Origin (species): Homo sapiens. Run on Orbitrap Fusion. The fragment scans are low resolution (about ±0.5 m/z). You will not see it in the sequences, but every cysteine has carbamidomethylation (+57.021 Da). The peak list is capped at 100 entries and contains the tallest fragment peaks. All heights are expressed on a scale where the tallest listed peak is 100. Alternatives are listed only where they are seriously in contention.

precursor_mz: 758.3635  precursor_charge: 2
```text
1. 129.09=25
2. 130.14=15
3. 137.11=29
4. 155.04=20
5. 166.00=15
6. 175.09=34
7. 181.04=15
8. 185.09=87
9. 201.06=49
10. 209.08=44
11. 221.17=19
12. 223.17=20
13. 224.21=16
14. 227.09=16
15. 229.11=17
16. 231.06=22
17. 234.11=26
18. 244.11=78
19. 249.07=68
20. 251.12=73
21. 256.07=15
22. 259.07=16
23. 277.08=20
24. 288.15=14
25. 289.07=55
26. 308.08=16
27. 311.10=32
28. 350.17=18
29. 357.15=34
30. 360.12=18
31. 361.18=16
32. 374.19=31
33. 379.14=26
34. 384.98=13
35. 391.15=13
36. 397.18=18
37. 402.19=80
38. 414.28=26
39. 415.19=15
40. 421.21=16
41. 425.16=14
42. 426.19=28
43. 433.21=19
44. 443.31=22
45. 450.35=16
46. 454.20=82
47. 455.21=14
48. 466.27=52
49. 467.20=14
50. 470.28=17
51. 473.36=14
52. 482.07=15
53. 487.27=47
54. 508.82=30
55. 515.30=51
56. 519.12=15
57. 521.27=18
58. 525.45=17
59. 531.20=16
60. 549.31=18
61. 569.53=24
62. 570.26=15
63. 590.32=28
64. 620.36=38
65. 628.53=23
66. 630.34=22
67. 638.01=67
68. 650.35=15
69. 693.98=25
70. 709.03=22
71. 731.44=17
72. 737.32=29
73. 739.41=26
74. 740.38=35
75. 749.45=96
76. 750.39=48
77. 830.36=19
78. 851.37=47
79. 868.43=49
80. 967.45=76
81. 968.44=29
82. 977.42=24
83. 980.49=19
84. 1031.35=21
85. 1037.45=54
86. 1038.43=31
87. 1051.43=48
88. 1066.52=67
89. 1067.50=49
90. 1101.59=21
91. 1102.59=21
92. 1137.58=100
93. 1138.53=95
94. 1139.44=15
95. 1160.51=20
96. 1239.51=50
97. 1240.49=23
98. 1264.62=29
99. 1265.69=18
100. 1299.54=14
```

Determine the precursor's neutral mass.
It comes to 1514.712 Da, via (m/z − 1.00728) × 2.

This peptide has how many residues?
Number of residues: 13.

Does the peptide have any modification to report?
Yes, as follows: a heavy SILAC label on K9 and a heavy SILAC label on R13.

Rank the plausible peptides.
EFTTGENFK(+8.01)GPDR(+10.01)
Confidence: secure, 99%
Could also be: none

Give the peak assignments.
185.09 y1, 249.07 a2, 259.07 b2-H2O, 277.08 b2, 350.17 a3, 360.12 b3-H2O, 379.14 y3-H2O, 397.18 y3, 426.19 y7(2+), 454.20 y4, 455.21 y4 M+1, 590.32 y5, 620.36 y11(2+), 693.98 y12(2+), 737.32 y6, 749.45 precursor-H2O(2+), 851.37 y7, 980.49 y8, 1037.45 y9, 1038.43 y9 M+1, 1138.53 y10, 1139.44 y10 M+1, 1239.51 y11, 1240.49 y11 M+1

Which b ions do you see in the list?
b2.

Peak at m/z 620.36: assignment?
You are looking at y11(2+) at m/z 620.36, which corresponds to the last 11 residues (TTGENFKGPDR), charge 2+.

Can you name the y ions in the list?
y1, y3, y4, y5, y6, y7, y8, y9, y10, y11 and y12.